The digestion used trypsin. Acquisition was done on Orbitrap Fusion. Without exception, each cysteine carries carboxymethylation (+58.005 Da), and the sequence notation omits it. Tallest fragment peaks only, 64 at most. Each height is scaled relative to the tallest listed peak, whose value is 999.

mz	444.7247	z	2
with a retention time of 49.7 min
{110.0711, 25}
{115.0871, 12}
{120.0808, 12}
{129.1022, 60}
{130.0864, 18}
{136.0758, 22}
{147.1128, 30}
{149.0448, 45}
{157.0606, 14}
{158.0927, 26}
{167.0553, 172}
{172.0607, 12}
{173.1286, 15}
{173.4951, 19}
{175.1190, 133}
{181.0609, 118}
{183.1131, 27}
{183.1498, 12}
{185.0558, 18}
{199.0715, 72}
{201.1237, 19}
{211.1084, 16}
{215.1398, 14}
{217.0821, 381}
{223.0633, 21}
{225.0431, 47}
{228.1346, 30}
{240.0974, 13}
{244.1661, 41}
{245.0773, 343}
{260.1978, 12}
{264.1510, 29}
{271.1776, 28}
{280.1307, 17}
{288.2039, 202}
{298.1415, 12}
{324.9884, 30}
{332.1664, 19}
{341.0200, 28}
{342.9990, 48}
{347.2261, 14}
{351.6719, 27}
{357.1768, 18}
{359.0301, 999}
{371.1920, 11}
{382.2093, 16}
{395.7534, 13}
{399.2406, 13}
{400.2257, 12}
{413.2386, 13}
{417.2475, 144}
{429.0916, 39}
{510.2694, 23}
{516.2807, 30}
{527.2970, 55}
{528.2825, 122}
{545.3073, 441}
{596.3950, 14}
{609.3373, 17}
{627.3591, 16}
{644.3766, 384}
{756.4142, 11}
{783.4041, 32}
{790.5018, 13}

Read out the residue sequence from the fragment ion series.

The precursor sits at m/z 444.7247 with charge 2+, so the neutral mass is 887.435 Da.

Start at 19.018 (water plus a proton) and follow the y series from the C-terminus:
y1 175.1190: +156.1012 = R
y2 288.2039: +113.0849 = L/I
y3 417.2475: +129.0436 = E
y4 545.3073: +128.0598 = Q
y5 644.3766: +99.0693 = V
MH+ exceeds the last y ion by 244.07, corresponding to possibly D + E (order not shown)

Partial sequence: <gap 244.07>VQELR. Leu and Ile weigh the same, so both are written L.

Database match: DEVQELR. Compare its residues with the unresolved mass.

244.07: DE, 244.070 by calculation
The peptide's calculated mass is 887.435 Da.

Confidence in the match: confident
Fragment annotation:
158.0927  y1-NH3
175.1190  y1
217.0821  a2
228.1346  internal VQ
245.0773  b2
264.1510  y4-H2O++
271.1776  y2-NH3
288.2039  y2
357.1768  internal EVQ
371.1920  internal QEL
399.2406  y3-H2O
400.2257  y3-NH3
417.2475  y3
527.2970  y4-H2O
528.2825  y4-NH3
545.3073  y4
644.3766  y5